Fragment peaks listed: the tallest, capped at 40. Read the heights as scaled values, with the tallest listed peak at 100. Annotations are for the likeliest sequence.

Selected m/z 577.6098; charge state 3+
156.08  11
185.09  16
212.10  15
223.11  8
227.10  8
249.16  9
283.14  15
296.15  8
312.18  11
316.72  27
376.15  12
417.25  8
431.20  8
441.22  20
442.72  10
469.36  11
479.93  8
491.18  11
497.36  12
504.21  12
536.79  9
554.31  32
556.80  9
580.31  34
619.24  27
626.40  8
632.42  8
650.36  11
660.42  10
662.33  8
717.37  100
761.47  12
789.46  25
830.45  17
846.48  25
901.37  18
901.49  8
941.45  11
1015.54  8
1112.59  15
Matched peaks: y1 = 156.08; y2 = 312.18; y3 = 441.22; y4 = 554.31; y5 = 717.37; y6 = 830.45; y7 = 901.49; y8 = 1015.54; y9 = 1112.59; y9²⁺ = 556.80; b3 = 376.15; b4 = 491.18; b5 = 619.24; b8 = 901.37; a2 = 185.09; int. PN = 212.10; int. PNA = 283.14; int. PYDQ = 504.21
Suggested sequence: DPYDQPNAIYIERH - 0.99
Modifications: none
Chemical formula: C77H111N21O25
Intensity explained: 56%
Bonds covered: 11 of 13
Taxon: Mus musculus

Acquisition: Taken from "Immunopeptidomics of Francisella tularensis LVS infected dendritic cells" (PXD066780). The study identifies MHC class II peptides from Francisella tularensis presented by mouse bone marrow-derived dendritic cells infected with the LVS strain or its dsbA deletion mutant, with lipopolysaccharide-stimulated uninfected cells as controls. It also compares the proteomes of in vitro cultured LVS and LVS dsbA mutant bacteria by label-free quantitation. Peptides analyzed as is, no protease digest. The measurements were made on Q Exactive.